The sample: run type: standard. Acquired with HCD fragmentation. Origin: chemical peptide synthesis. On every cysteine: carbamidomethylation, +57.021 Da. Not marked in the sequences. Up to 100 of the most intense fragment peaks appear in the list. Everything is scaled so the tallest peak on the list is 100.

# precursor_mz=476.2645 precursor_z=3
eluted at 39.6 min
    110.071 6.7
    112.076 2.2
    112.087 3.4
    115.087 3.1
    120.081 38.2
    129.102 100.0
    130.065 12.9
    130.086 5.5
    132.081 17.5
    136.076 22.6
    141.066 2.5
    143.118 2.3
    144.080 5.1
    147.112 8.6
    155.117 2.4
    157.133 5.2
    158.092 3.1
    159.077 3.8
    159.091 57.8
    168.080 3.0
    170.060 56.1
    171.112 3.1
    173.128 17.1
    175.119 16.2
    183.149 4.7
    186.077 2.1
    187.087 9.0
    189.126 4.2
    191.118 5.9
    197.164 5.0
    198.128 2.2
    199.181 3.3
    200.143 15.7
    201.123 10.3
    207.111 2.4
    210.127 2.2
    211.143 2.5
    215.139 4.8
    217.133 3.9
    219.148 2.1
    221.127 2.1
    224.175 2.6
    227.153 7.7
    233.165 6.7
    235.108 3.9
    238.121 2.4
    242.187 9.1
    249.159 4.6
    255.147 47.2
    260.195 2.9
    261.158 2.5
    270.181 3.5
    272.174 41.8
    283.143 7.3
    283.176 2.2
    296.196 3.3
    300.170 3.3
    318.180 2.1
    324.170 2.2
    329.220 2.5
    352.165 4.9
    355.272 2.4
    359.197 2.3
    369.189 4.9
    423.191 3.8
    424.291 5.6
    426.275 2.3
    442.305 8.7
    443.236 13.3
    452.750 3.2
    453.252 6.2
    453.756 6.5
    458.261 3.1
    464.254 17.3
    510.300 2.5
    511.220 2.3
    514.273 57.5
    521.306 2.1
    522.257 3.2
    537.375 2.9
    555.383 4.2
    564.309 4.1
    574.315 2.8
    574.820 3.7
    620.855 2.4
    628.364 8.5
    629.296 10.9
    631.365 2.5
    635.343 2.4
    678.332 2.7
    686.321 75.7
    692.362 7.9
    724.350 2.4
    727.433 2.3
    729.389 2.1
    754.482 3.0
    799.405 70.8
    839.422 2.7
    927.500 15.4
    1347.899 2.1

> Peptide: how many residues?
The peptide is 13 residues long.

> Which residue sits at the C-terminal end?
Arginine [R].

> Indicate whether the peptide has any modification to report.
No, nothing to report.

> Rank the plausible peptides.
1. WLSLKLGDAGNPR, 99%

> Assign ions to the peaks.
686.321: y(7); 799.405: y(8); 159.091: W immonium; 514.273: y(5); 255.147: y(2)-NH3; 272.174: y(2); 464.254: y(9)^2; 173.128: LS-CO internal; 175.119: y(1); 927.500: y(9); 443.236: y(4); 629.296: y(6); 201.123: LS internal; 242.187: LK internal; 442.305: LSLK internal; 369.189: b(3)-H2O; 564.309: y(11)^2; 112.087: R-NH3 immonium; 300.170: b(2); 158.092: y(1)-NH3; 171.112: LG internal; 329.220: SLK internal; 620.855: y(12)^2; 355.272: LKL internal; 143.118: LG-CO internal

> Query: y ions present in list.
y1, y2, y4, y5, y6, y7, y8, y9, y11 and y12.